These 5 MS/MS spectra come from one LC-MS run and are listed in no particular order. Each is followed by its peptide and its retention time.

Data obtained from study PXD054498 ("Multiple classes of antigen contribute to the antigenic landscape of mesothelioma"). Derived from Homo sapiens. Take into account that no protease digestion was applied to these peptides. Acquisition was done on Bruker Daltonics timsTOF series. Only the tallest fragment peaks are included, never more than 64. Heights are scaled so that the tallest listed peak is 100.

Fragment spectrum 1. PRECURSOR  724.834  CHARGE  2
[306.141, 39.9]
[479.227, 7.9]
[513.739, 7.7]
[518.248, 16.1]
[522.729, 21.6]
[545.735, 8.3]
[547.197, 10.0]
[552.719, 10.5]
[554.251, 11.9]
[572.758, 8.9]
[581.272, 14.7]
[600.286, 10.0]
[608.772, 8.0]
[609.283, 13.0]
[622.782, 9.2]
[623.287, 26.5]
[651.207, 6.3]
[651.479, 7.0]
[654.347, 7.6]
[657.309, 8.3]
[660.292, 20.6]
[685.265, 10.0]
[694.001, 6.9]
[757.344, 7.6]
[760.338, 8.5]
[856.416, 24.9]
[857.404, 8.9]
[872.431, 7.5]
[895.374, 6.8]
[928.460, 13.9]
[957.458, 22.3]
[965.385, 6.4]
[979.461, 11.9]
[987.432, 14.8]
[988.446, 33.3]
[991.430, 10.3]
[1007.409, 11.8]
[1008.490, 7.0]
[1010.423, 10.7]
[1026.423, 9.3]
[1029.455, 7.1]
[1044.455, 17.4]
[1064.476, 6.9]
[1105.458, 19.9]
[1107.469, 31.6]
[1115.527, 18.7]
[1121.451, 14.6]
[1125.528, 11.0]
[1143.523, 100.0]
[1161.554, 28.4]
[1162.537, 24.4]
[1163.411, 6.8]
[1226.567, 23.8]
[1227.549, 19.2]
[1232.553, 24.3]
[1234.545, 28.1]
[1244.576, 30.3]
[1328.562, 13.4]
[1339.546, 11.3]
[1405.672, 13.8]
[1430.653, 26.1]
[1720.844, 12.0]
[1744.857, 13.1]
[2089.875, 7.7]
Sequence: SEAPSKGSQDGVTW
Match probability: 0.99
Marked peaks:
| m/z | ion |
|---|---|
| 306.141 | y2 |
| 1064.476 | y10 |
| 1161.554 | y11 |
| 581.272 | y11++ |
| 1232.553 | y12 |
| 600.286 | b6 |
| 657.309 | b7 |
| 872.431 | b9 |
| 987.432 | b10 |
| 1044.455 | b11 |
| 522.729 | b11++ |
| 1143.523 | b12 |
| 1244.576 | b13 |
| 622.782 | b13++ |
| 572.758 | y11-NH3++ |
| 1026.423 | b11-H2O |
| 513.739 | b11-H2O++ |
| 1125.528 | b12-H2O |
| 1226.567 | b13-H2O |
| 1227.549 | b13-NH3 |
| 1115.527 | a12 |
Elution time: 17.4 minutes

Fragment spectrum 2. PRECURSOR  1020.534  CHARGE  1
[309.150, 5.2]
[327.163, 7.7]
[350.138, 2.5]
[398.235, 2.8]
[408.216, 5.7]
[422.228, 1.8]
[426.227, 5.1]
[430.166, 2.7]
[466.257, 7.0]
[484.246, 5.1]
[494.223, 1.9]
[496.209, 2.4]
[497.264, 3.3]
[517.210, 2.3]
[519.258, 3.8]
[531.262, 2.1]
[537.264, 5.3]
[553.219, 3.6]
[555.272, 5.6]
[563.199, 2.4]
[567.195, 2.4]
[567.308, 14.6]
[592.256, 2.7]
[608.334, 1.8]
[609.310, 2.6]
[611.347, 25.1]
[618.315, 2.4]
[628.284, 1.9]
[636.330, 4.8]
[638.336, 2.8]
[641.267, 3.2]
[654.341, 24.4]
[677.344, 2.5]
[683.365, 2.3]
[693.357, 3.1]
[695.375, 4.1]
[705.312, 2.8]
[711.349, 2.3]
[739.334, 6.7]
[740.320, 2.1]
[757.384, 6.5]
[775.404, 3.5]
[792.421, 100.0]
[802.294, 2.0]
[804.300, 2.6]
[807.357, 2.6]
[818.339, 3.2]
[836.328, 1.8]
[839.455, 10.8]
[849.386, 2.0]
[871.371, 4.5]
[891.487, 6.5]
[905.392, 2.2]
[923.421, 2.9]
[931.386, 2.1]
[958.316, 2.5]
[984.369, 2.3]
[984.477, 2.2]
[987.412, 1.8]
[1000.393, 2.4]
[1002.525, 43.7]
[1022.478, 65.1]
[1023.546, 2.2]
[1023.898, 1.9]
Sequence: EVPQTVGKY
Match probability: 0.99
Marked peaks:
| m/z | ion |
|---|---|
| 466.257 | y4 |
| 567.308 | y5 |
| 792.421 | y7 |
| 891.487 | y8 |
| 555.272 | b5 |
| 654.341 | b6 |
| 839.455 | b8 |
| 537.264 | b5-H2O |
| 636.330 | b6-H2O |
| 693.357 | b7-H2O |
| 1002.525 | precursor-H2O |
| 309.150 | internal PQT-H2O |
| 327.163 | internal PQT |
| 426.227 | internal VPQT |
| 611.347 | internal PQTVGK |
Elution time: 13.1 minutes

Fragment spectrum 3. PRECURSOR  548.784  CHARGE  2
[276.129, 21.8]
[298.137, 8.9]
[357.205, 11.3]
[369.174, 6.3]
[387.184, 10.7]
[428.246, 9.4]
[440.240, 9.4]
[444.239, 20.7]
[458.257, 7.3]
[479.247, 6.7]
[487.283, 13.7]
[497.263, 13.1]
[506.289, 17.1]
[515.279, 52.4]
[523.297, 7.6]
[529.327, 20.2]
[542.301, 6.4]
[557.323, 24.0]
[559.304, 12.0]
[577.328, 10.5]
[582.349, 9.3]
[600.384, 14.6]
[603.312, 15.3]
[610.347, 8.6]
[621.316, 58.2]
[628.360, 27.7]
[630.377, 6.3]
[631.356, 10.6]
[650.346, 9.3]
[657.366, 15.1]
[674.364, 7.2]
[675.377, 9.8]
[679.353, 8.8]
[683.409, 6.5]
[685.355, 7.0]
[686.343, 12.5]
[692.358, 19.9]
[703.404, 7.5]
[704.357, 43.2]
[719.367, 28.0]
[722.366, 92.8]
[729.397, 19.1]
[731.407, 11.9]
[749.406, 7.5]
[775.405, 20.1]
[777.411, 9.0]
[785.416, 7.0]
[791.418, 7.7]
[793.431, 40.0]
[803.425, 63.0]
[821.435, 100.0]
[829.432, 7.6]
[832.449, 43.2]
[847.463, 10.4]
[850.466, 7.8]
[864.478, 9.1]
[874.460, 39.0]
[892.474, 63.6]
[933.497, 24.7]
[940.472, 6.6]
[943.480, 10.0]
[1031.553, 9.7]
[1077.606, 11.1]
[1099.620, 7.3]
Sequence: YTIKDTVAW
Match probability: 0.99
Marked peaks:
| m/z | ion |
|---|---|
| 276.129 | y2 |
| 719.367 | y6 |
| 832.449 | y7 |
| 933.497 | y8 |
| 506.289 | b4 |
| 621.316 | b5 |
| 722.366 | b6 |
| 821.435 | b7 |
| 892.474 | b8 |
| 603.312 | b5-H2O |
| 704.357 | b6-H2O |
| 803.425 | b7-H2O |
| 874.460 | b8-H2O |
| 793.431 | a7 |
| 864.478 | a8 |
| 357.205 | internal IKD |
| 387.184 | internal DTVA |
| 444.239 | internal KDTV |
| 458.257 | internal TIKD |
Elution time: 31.7 minutes

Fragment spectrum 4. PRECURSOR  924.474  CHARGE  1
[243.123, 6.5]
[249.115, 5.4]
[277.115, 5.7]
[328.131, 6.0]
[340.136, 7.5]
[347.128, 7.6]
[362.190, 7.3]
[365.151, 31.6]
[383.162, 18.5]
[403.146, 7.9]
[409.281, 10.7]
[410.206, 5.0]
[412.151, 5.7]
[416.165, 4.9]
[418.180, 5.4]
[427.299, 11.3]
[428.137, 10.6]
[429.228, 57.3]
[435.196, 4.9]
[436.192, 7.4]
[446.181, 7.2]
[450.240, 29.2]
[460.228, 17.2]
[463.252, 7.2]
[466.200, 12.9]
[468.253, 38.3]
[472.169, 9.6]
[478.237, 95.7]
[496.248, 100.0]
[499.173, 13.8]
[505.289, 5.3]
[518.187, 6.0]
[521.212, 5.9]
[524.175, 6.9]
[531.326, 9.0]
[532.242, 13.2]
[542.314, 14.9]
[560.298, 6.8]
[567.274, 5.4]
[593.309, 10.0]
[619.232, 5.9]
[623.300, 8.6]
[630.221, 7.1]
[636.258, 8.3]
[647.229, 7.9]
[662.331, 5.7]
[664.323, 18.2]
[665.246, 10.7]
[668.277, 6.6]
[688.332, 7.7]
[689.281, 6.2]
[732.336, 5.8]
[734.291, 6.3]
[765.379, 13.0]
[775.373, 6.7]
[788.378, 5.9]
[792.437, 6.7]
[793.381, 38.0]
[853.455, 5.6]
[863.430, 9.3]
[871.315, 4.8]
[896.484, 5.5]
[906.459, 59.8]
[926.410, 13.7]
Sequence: AHSSLPAEL
Match probability: 0.99
Marked peaks:
| m/z | ion |
|---|---|
| 429.228 | y4 |
| 542.314 | y5 |
| 853.455 | y8 |
| 383.162 | b4 |
| 496.248 | b5 |
| 593.309 | b6 |
| 664.323 | b7 |
| 793.381 | b8 |
| 365.151 | b4-H2O |
| 478.237 | b5-H2O |
| 775.373 | b8-H2O |
| 468.253 | a5 |
| 765.379 | a8 |
| 906.459 | precursor-H2O |
Elution time: 22.0 minutes

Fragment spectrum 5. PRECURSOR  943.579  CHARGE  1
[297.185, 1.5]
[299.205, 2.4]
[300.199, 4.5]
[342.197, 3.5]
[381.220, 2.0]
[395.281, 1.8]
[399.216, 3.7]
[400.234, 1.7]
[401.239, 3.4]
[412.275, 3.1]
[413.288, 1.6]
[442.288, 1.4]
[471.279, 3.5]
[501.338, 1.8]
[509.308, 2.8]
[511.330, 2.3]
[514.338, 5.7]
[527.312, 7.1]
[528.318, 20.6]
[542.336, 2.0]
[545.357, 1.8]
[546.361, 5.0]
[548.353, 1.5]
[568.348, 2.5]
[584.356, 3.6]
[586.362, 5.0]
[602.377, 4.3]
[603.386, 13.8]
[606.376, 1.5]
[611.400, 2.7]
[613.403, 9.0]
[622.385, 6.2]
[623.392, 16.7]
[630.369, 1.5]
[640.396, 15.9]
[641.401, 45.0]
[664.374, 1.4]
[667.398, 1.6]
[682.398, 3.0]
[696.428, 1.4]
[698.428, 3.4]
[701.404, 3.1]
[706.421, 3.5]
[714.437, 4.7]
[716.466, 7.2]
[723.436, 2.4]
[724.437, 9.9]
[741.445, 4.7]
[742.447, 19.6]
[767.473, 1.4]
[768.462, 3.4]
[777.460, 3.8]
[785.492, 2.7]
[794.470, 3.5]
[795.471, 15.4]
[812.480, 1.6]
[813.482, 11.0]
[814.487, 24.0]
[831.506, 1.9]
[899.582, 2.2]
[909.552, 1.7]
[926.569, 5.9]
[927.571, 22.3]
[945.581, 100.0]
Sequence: EVIGKITAL
Match probability: 0.99
Marked peaks:
| m/z | ion |
|---|---|
| 545.357 | y5 |
| 602.377 | y6 |
| 342.197 | b3 |
| 399.216 | b4 |
| 527.312 | b5 |
| 640.396 | b6 |
| 741.445 | b7 |
| 812.480 | b8 |
| 584.356 | y6-H2O |
| 698.428 | y7-NH3 |
| 509.308 | b5-H2O |
| 622.385 | b6-H2O |
| 723.436 | b7-H2O |
| 794.470 | b8-H2O |
| 299.205 | internal IGK |
Elution time: 31.2 minutes